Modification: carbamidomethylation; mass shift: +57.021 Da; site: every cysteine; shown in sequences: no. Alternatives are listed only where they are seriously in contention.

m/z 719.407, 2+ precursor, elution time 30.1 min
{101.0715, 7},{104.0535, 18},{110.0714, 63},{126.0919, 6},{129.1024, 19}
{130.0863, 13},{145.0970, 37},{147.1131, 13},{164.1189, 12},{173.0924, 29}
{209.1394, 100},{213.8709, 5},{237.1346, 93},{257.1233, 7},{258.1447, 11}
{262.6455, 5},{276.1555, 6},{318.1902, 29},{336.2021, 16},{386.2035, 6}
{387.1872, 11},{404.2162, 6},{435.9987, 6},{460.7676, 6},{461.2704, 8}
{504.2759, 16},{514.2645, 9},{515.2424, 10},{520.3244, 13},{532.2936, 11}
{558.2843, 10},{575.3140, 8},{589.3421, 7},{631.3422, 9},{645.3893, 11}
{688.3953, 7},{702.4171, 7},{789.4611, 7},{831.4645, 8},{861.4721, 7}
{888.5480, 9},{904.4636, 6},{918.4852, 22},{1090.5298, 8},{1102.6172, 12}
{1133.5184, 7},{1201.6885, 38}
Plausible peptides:
1. HVVK(+56.03)SISVQQEK (confidence 0.90)
Mods: propionylation on K4; Formula: C63H108N18O20; Intensity explained: 70%; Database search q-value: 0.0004; From protein: ATP synthase peripheral stalk subunit b, mitochondrial (Atp5pb, Q9CQQ7); Order not shown by the fragments: H1-V2, I6-S7, V8-Q9
Ions assigned: 147.1131 y1, 276.1555 y2, 404.2162 y3, 631.3422 y5, 831.4645 y7, 918.4852 y8, 1102.6172 y9, 1201.6885 y10, 237.1346 b2, 336.2021 b3, 520.3244 b4, 129.1024 y1-H2O, 130.0863 y1-NH3, 258.1447 y2-H2O, 386.2035 y3-H2O, 387.1872 y3-NH3, 514.2645 y4-H2O, 515.2424 y4-NH3, 318.1902 b3-H2O, 589.3421 b5-H2O, 702.4171 b6-H2O, 789.4611 b7-H2O, 209.1394 a2, 257.1233 internal QQ, 101.0715 Imm-Q, 110.0714 Imm-H

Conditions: Sampled organism(s): Mus musculus. Sample details: strain: 3T3-L1; material: differentiating adipocyte cells; extract: acetyl-lysine peptide immunoaffinity enrichment. For digestion, trypsin was used. Recorded on Q Exactive HF.